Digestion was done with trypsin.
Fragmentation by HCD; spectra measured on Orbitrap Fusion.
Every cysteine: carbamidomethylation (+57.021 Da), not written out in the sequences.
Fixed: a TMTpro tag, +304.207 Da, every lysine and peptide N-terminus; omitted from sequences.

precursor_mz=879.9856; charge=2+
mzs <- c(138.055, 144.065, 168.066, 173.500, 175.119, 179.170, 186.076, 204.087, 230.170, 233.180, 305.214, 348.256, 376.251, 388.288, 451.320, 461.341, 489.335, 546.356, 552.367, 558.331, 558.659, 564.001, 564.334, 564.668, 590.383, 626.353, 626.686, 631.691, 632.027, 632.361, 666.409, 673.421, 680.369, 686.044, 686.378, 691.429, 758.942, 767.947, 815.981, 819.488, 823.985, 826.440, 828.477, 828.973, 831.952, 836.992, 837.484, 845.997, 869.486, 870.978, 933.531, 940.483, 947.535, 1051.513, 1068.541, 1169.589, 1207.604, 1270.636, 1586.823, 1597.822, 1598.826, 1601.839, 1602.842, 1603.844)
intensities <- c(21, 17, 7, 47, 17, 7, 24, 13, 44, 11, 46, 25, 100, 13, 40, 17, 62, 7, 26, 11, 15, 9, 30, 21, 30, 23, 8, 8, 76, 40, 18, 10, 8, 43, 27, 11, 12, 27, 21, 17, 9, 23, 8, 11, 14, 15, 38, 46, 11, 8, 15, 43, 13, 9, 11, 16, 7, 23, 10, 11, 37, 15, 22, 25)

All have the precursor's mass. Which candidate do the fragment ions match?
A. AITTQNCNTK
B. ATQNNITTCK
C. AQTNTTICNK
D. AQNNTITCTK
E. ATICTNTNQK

AITTQNCNTK, candidate A. The b and y ion matches total 15 for A, 2 for B, 2 for C, 4 for D and 4 for E.

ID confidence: confident, 99%
Ions assigned:
m/z 305.214: intact tag
m/z 348.256: a1
m/z 376.251: b1
m/z 451.320: y1
m/z 461.341: a2
m/z 489.335: b2
m/z 552.367: y2
m/z 590.383: b3
m/z 666.409: y3
m/z 673.421: b4-18
m/z 691.429: b4
m/z 819.488: b5
m/z 826.440: y4
m/z 870.978: parent-18(2+)
m/z 933.531: b6
m/z 940.483: y5
m/z 1051.513: y6-17
m/z 1068.541: y6
m/z 1169.589: y7
m/z 1207.604: b8
m/z 1270.636: y8